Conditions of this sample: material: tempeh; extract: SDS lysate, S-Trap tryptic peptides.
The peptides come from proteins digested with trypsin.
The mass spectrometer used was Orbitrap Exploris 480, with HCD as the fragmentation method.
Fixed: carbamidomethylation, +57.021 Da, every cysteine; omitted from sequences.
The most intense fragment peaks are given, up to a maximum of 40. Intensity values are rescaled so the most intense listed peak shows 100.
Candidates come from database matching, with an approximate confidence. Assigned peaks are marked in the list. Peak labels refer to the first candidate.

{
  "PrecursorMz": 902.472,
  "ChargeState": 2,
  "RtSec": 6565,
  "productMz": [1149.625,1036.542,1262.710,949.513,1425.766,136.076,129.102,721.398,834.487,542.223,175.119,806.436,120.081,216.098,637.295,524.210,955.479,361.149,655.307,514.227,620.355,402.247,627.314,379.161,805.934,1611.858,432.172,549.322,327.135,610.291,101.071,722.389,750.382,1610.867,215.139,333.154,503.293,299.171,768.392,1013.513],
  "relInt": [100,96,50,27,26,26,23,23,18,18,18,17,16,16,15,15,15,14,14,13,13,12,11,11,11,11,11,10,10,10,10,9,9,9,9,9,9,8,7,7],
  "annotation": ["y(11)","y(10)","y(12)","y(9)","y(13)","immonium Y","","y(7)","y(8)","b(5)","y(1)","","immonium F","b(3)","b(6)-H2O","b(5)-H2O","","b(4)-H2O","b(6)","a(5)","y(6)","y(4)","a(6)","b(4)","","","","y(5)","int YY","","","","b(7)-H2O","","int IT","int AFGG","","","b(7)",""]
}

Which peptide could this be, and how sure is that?
1. GGTYYILSDITAFGGIR [99%]

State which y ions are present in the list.
y1, y4, y5, y6, y7, y8, y9, y10, y11, y12 and y13.

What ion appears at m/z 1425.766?
m/z 1425.766: y(13), the last 13 residues (YILSDITAFGGIR), charge 1+.

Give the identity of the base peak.
At m/z 1149.625: y(11), corresponding to the last 11 residues (LSDITAFGGIR), charge 1+.